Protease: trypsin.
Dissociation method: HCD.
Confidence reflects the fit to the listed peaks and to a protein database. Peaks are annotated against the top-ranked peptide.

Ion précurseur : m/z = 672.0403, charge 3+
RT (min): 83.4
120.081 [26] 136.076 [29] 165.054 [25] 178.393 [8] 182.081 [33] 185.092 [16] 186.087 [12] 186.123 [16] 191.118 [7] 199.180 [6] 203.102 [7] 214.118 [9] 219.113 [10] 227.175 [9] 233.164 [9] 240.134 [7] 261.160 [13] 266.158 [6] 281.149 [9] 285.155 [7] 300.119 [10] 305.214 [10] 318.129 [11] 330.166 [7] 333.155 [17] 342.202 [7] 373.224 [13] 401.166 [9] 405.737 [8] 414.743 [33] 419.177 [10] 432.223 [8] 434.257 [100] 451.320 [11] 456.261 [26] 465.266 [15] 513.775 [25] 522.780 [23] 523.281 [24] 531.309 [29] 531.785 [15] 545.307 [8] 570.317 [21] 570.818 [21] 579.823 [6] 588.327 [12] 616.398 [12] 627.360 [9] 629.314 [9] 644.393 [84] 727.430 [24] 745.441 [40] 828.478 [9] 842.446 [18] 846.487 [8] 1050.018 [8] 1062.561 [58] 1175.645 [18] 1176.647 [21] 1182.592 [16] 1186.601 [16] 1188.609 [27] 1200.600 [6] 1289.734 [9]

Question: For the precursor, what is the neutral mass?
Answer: First m/z − 1.00728, then × 3: 2013.099 Da.

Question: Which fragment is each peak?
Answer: imm(F) (120.081), imm(Y) (136.076), y1 (182.081), internal-TT-H2O (185.092), internal-AN (186.087), internal-NV-CO (186.123), internal-FA-CO (191.118), internal-LI-CO (199.180), internal-TT (203.102), internal-NV (214.118), internal-FA (219.113), internal-LI (227.175), internal-LF-CO (233.164), internal-LF (261.160), y2 (281.149), internal-ANV (285.155), internal-TTD-H2O (300.119), intact tag (305.214), internal-TTD (318.129), internal-TDL (330.166), internal-FAN (333.155), internal-DLI (342.202), internal-TTTD (419.177), internal-FANV (432.223), b1 (434.257), b2 (531.309), a3 (616.398), internal-PLTTTD (629.314), b3 (644.393), b4-H2O (727.430), b4 (745.441), b5-H2O (828.478), b5 (846.487), b7 (1062.561), b8 (1175.645), b8 13C (1176.647)

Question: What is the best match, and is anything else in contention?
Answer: [TMTpro]-EPLTTTDLILFANVY (confident, 99%)

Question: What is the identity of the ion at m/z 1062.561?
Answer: m/z 1062.561 represents b7, namely the first 7 residues (EPLTTTD), charge 1+.

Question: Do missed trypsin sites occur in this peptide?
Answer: No.